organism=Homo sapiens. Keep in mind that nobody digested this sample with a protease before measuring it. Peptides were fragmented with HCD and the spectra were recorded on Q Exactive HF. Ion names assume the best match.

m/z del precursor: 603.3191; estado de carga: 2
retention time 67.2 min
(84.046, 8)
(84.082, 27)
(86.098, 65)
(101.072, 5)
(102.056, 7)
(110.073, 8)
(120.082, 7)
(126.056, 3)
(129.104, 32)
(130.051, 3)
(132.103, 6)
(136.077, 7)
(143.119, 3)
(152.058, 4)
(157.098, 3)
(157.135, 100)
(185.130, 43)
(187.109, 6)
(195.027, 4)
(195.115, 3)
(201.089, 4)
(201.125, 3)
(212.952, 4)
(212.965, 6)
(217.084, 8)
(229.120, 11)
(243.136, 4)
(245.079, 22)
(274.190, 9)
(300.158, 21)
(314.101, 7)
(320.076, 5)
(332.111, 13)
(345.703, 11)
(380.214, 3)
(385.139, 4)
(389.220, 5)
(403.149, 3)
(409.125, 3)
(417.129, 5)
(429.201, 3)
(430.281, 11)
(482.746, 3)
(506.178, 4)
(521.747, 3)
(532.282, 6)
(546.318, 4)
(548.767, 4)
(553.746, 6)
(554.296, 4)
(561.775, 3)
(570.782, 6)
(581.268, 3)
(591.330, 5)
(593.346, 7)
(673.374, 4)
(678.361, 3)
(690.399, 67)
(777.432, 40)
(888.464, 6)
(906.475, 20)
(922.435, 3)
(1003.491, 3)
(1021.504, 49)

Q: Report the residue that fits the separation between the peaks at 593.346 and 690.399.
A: The gap amounts to 97.053; the matching residue is proline (P) at residue mass 97.053.

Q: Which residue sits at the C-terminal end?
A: Valine (V)

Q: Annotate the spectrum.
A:
84.046	Imm-E-H2O
86.098	Imm-L/I
102.056	Imm-E
129.104	int(GV-CO)
136.077	Imm-Y
157.098	int(GV)
157.135	a2
185.130	b2
201.125	int(LD-CO)
217.084	int(ES)
229.120	int(LD)
245.079	int(DE)
274.190	y2
300.158	b3
314.101	int(DES-H2O)
332.111	int(DES)
345.703	y6++
380.214	y7-H2O++
389.220	y7++
429.201	b4
430.281	y4
593.346	y5
673.374	y6-NH3
690.399	y6
777.432	y7
888.464	y8-H2O
906.475	y8
1003.491	y9-H2O
1021.504	y9

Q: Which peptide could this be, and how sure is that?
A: ALDESPYGVRV (99%)

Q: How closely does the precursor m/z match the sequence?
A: A theoretical m/z of 603.3117 puts the error at +12.3 ppm.

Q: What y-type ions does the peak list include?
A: y2, y4, y5, y6, y7, y8 and y9.